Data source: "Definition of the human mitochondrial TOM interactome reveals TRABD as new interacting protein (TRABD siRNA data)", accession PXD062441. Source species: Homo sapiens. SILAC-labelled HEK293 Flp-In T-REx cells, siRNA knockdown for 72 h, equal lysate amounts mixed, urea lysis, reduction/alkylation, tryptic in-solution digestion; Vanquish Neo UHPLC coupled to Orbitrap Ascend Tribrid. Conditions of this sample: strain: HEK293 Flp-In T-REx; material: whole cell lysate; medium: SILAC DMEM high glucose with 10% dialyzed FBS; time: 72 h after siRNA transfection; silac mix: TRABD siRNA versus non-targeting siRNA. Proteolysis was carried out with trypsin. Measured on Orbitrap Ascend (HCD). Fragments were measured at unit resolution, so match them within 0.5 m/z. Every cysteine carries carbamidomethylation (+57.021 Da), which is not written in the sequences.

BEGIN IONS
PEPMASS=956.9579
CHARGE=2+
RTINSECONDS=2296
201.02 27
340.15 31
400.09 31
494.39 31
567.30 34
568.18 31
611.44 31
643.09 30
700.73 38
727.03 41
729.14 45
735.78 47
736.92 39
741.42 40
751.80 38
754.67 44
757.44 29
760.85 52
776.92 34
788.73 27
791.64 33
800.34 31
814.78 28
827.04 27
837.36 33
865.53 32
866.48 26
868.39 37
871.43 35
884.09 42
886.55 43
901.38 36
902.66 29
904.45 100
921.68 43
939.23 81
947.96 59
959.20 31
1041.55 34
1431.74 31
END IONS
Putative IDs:
  SLLEGQEDHYNNLSASK(+8): 0.99
Mods: a heavy SILAC label on K17
Elemental formula: C74[13C]6H125N21[15N]2O31
Mass error: -2.2 ppm
Explained intensity: 28%
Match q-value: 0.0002
Species: Homo sapiens
Observed mass: 1911.901 Da
Interpreted peaks: y4 at 400.09, y7 at 741.42, y8 at 904.45, y9 at 1041.55, y11^2+ at 643.09, y13^2+ at 735.78, y14^2+ at 800.34, b2 at 201.02, b7 at 757.44, parent-H2O^2+ at 947.96